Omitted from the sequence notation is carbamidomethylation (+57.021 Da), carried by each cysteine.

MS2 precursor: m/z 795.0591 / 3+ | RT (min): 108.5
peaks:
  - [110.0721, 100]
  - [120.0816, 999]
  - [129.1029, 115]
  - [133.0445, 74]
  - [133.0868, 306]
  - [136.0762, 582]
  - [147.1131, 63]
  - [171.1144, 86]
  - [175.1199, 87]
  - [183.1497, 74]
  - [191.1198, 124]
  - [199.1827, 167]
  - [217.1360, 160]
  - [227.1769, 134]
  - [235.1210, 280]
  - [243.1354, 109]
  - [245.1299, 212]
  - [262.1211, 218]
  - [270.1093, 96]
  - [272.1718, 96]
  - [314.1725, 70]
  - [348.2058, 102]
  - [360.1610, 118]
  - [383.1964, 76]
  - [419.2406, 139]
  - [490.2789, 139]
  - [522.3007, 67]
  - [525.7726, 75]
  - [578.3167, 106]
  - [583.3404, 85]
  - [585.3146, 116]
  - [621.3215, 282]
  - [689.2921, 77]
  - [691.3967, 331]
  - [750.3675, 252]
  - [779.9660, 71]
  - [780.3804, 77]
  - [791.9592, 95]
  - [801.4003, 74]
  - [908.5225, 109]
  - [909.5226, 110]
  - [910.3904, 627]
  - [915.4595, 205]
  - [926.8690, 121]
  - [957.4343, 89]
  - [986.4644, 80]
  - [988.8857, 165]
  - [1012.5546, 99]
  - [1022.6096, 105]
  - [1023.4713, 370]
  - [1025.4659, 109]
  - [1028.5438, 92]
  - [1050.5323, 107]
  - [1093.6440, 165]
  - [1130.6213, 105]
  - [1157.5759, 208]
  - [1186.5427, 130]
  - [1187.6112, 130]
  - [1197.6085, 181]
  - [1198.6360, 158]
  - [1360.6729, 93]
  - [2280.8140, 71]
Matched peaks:
ion	m/z
immonium F	120.0816
y7+	910.3904
immonium Y	136.0762
y8+	1023.4713
b6+	691.3967
y5+	621.3215
PH internal	235.1210
y6+	750.3675
b2+	245.1299
b10+	1197.6085
a2+	217.1360
y3+	419.2406
y4+	490.2789
y9+	1186.5427
b9+	1050.5323
b5+	578.3167
PHI internal	348.2058
immonium H	110.0721
y2+	272.1718
b11+	1360.6729
y1+	175.1199
b9++	525.7726
immonium C(cam)	133.0445
Call: PFVPHIPFDFYLCEMAFPR
ID confidence: 99%
Mods: only the fixed ones
Theoretical neutral mass: 2382.1330 Da
Bond coverage: 13 of 18
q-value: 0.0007
Organism: Homo sapiens
Precursor neutral mass: 2382.155 Da

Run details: Sampled organism(s): Homo sapiens. Conditions of this sample: material: RNA pull-down eluate; treatment: bait: biotinylated sense HILPS RNA. The sample was digested using trypsin. Which instrument and fragmentation? Q Exactive and HCD.